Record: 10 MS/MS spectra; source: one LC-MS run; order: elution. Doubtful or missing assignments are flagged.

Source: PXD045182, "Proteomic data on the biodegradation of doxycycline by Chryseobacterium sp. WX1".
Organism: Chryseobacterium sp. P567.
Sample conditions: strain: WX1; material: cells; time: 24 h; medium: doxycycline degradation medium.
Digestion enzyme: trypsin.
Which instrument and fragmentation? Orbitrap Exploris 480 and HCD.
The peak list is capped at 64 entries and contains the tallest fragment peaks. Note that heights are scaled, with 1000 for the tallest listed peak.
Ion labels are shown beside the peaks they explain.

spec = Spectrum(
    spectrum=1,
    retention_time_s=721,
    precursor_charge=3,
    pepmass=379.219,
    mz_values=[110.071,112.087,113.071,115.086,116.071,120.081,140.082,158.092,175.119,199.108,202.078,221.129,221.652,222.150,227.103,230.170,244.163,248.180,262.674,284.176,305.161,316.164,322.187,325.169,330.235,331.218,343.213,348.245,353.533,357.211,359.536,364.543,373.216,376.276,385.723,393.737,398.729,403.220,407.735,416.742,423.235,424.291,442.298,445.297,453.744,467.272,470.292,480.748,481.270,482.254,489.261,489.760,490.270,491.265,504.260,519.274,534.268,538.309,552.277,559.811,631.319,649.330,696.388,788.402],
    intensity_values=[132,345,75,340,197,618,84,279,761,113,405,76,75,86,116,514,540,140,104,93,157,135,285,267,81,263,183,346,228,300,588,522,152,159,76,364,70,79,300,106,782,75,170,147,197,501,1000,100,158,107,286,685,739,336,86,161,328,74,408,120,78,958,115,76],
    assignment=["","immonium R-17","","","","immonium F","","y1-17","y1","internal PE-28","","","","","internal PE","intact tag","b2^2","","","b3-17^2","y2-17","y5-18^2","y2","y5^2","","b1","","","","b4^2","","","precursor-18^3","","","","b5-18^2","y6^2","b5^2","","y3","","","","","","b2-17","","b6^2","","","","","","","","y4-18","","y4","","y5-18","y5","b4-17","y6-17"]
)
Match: [TMT6plex]-TRPETFR 99%
Mods: a TMT 6/10/11-plex tag on the N-terminus
Neutral mass: 1134.635 Da

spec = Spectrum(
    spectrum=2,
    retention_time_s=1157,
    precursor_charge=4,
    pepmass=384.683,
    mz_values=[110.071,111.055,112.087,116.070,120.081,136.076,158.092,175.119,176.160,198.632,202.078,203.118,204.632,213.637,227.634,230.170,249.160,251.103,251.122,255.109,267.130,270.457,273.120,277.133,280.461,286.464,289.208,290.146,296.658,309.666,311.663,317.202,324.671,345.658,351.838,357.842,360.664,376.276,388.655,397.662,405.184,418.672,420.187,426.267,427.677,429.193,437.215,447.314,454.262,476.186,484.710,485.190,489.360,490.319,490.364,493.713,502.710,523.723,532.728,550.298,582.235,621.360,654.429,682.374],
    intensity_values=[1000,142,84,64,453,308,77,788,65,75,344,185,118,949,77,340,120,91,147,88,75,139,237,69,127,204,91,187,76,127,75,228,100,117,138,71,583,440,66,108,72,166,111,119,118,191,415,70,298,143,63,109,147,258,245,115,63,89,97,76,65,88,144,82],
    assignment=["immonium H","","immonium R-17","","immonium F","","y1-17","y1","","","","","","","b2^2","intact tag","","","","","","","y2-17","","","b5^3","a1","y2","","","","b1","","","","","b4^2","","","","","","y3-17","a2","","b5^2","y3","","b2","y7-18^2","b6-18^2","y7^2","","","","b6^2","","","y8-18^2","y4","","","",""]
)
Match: [TMT6plex]-SHIDHEIFDR + a calcium ion in place of two protons (+37.947 Da) (site open) 90%
Neutral mass: 1534.703 Da

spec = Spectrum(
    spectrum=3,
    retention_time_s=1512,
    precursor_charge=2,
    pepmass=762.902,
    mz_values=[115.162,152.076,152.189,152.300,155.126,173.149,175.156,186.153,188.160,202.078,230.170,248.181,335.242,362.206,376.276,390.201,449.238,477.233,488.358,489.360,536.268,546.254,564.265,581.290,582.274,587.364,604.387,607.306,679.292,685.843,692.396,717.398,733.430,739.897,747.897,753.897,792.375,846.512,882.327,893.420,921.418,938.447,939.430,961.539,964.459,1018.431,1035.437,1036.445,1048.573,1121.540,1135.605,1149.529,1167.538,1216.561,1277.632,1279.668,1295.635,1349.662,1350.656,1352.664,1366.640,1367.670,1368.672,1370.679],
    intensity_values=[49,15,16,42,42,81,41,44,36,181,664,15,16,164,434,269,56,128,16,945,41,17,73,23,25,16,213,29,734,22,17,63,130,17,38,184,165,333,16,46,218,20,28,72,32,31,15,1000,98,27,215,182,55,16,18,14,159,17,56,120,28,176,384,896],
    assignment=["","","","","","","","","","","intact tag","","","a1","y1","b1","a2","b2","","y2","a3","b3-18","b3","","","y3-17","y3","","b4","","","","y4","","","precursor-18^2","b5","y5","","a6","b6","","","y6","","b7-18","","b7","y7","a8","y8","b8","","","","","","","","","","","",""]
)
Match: [TMT6plex]-C[Carbamidomethyl]SSDLEDIK[TMT6plex] 99%
Mods: a TMT 6/10/11-plex tag on the N-terminus, carbamidomethylation on C1 and a TMT 6/10/11-plex tag on K9
Neutral mass: 1523.789 Da

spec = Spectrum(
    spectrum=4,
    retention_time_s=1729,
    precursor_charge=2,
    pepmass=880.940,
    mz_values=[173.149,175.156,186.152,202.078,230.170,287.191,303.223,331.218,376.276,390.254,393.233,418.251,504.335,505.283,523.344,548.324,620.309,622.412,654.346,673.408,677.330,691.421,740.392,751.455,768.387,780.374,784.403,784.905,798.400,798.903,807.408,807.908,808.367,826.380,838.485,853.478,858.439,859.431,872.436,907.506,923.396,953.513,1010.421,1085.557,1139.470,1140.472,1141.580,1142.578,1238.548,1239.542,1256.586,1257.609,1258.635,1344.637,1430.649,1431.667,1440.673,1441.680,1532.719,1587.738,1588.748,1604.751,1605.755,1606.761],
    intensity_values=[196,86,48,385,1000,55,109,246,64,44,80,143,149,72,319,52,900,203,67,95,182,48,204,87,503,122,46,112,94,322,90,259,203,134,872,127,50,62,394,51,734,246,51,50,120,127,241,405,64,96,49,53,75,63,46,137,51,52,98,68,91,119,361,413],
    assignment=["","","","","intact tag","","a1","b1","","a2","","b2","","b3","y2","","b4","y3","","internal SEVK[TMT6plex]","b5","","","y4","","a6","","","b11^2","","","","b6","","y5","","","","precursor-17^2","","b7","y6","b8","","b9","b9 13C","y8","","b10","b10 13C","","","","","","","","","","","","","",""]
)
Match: [TMT6plex]-TSSDGMN[Deamidated]SEVK[TMT6plex]F 99%
Mods: a TMT 6/10/11-plex tag on the N-terminus, deamidation on N7 and a TMT 6/10/11-plex tag on K11
Neutral mass: 1759.865 Da

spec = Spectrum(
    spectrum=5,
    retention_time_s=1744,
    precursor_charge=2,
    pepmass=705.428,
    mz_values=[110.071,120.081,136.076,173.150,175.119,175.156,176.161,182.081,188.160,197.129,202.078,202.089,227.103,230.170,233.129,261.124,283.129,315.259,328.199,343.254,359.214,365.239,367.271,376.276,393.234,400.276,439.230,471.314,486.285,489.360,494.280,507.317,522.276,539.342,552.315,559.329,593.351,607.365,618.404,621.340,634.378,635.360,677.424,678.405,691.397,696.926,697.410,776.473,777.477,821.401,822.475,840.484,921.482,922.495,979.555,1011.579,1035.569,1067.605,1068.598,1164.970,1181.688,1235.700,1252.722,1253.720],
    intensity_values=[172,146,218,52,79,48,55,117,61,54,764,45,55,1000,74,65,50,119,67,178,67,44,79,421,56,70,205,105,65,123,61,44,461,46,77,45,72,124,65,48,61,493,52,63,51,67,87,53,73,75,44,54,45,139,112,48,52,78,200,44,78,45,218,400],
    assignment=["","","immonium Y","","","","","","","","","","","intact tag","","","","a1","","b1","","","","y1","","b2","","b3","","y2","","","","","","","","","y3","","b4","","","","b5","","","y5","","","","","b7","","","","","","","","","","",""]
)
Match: [TMT6plex]-IGAYGTEIK[TMT6plex] 90%
Mods: a TMT 6/10/11-plex tag on the N-terminus and a TMT 6/10/11-plex tag on K9
Neutral mass: 1408.841 Da

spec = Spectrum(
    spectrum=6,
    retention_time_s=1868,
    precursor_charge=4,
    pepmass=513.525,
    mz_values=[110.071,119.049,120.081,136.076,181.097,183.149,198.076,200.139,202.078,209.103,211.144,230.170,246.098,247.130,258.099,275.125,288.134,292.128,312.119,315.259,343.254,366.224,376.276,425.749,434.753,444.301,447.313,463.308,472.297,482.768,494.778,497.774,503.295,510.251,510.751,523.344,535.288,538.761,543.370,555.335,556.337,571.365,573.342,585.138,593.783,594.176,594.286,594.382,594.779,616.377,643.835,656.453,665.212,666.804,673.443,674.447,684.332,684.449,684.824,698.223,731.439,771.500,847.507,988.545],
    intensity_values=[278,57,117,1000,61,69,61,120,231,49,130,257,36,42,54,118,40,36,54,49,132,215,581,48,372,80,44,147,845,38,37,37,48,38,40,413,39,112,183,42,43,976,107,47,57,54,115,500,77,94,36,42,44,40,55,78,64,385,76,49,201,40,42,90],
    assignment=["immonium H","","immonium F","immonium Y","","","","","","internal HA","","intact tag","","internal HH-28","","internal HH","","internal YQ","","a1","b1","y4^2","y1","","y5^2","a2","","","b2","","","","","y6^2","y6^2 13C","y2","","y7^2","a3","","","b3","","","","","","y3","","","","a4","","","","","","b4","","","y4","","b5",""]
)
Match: [TMT6plex]-IEVIYQGC[Trioxidation]HHAFK[TMT6plex] 90%
Mods: a TMT 6/10/11-plex tag on the N-terminus, trioxidation on C8 and a TMT 6/10/11-plex tag on K13
Neutral mass: 2050.071 Da

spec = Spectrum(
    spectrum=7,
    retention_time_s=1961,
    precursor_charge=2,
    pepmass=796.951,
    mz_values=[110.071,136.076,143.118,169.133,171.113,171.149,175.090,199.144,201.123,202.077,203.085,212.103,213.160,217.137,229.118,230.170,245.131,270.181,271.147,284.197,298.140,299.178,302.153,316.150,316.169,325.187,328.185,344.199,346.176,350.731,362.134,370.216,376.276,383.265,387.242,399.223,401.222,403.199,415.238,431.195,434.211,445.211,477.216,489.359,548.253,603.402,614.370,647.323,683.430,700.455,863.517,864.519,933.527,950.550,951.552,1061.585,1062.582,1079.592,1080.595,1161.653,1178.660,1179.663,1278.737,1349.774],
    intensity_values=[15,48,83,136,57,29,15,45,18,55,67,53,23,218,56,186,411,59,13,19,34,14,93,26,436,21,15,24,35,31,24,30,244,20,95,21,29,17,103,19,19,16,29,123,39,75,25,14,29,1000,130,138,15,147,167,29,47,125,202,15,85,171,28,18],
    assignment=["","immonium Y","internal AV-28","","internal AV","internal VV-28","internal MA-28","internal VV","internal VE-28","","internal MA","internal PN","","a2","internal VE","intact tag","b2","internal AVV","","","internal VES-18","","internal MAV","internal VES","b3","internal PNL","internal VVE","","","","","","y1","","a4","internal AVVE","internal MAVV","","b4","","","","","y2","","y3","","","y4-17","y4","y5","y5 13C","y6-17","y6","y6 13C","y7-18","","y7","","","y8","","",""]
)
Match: LMAVVESYPNLK[TMT6plex] 99%
Mods: a TMT 6/10/11-plex tag on K12
Neutral mass: 1591.887 Da

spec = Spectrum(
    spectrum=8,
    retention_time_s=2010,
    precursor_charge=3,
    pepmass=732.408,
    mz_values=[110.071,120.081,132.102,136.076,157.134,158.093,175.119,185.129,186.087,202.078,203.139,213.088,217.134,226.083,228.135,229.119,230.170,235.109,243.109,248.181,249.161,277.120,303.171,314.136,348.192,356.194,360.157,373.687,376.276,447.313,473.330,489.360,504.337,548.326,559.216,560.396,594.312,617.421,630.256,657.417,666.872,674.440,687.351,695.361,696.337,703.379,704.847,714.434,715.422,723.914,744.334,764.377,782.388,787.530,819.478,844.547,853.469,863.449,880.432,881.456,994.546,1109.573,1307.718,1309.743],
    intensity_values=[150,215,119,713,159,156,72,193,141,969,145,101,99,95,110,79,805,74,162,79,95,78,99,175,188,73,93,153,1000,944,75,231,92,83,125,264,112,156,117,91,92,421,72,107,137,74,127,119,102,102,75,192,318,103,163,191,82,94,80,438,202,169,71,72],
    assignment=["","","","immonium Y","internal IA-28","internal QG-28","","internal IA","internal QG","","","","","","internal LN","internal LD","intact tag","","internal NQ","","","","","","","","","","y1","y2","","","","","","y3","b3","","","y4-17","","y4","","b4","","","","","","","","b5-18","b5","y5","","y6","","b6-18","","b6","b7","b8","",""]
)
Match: [TMT6plex]-SYNTSVLDNQGLNIAK[TMT6plex] 90%; alternatively [TMT6plex]-SYNTSVLDNQGLNLAK[TMT6plex] 10%
Leucine and isoleucine cannot be told apart here.
Mods: a TMT 6/10/11-plex tag on the N-terminus and a TMT 6/10/11-plex tag on K16
Neutral mass: 2194.202 Da

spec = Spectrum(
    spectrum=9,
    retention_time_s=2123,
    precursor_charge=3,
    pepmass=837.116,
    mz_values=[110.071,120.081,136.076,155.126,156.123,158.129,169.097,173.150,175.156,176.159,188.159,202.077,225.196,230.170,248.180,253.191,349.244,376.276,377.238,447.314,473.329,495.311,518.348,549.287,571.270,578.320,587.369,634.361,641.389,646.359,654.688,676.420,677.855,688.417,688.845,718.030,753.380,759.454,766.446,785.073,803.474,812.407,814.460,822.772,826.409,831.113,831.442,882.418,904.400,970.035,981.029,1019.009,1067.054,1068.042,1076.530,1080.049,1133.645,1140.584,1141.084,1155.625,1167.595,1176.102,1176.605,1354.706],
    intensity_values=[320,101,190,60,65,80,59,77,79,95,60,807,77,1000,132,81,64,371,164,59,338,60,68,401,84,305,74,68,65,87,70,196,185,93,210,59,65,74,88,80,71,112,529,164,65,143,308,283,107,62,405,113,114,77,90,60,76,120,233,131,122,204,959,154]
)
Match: none found
Neutral mass: 2508.326 Da

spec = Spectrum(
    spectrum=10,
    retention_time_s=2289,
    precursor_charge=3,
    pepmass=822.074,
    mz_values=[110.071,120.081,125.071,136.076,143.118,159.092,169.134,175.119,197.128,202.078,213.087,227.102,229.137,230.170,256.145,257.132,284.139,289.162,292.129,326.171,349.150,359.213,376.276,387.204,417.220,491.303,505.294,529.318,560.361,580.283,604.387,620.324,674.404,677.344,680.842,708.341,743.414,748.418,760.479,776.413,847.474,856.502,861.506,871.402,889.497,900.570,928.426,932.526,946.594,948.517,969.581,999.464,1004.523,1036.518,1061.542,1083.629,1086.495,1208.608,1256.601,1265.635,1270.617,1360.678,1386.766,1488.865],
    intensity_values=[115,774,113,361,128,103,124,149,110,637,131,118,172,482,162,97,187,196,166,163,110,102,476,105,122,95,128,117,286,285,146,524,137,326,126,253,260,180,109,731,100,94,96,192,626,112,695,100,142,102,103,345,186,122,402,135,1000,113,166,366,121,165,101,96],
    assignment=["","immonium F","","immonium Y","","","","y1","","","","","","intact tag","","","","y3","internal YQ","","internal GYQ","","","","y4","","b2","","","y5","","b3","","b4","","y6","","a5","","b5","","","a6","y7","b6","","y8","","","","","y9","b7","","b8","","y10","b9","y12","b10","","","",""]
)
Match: [TMT6plex]-FQN[Deamidated]GVLN[Deamidated]GFGISAGYQYQGGR 99%
Mods: a TMT 6/10/11-plex tag on the N-terminus, deamidation on N3 and deamidation on N7
Neutral mass: 2463.200 Da